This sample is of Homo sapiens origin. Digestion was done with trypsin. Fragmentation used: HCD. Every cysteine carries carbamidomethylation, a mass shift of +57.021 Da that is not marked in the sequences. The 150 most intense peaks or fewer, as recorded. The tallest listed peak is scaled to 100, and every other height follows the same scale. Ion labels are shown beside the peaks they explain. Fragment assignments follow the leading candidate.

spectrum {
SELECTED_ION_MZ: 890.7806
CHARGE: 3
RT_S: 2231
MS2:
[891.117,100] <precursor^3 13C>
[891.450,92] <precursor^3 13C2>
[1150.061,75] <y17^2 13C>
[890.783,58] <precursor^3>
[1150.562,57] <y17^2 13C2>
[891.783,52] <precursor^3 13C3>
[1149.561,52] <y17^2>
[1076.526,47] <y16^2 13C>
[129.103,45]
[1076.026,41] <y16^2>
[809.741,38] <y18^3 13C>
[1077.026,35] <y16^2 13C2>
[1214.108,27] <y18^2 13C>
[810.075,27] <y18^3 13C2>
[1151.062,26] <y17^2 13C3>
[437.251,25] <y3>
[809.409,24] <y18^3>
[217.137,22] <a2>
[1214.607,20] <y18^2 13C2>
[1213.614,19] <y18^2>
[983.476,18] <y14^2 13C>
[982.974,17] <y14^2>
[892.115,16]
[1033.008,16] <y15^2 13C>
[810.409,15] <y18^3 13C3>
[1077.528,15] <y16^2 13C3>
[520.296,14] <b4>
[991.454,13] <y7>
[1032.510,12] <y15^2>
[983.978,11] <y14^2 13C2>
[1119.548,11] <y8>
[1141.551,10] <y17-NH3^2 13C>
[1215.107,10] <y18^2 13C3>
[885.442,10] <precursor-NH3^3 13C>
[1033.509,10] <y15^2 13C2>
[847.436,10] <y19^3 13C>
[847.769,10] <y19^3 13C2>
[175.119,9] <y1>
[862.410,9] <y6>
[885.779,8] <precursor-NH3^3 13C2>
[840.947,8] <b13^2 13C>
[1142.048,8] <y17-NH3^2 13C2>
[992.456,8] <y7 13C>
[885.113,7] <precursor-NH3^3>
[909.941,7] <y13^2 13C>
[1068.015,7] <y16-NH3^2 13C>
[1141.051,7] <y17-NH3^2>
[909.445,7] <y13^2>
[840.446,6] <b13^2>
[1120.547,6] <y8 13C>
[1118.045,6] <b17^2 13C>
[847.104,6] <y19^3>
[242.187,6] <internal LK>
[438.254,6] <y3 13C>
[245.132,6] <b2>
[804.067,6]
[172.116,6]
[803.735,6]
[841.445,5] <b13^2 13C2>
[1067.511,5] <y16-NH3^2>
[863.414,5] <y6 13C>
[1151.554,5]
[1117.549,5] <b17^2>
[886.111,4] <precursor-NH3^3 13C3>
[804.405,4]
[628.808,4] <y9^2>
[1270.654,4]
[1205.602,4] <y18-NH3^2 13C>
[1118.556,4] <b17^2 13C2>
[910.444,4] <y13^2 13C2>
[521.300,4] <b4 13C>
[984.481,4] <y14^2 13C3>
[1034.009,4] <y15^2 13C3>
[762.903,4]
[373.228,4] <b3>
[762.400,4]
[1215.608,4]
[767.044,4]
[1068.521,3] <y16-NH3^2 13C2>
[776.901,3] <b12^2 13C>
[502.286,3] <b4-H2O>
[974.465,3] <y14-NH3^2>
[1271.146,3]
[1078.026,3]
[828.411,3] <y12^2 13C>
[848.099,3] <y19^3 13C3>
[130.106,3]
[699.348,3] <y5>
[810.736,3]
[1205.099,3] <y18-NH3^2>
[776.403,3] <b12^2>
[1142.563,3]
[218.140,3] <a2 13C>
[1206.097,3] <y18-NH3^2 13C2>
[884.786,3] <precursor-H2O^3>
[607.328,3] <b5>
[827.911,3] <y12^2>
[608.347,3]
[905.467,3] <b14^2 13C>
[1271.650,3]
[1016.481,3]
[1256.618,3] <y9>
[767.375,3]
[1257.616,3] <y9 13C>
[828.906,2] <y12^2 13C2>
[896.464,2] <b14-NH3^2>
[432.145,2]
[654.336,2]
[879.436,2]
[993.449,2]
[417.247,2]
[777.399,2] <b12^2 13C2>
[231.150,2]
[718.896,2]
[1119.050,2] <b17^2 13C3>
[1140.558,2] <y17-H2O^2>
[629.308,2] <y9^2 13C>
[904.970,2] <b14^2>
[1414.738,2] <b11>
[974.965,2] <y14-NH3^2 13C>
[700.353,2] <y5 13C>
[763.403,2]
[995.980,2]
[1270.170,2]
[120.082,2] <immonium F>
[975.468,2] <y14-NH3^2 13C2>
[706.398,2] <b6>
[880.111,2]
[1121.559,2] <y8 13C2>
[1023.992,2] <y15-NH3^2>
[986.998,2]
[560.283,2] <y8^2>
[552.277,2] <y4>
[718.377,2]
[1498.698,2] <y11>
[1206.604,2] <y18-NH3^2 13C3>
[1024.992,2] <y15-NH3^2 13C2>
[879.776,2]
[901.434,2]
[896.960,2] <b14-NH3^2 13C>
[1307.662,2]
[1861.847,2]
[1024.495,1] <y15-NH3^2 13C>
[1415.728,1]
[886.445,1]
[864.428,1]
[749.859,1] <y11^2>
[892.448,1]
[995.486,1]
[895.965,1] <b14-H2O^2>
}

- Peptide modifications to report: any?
  None to report.

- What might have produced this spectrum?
  MLKFSVFYRNQHKEYFDYVR (prob. 99%)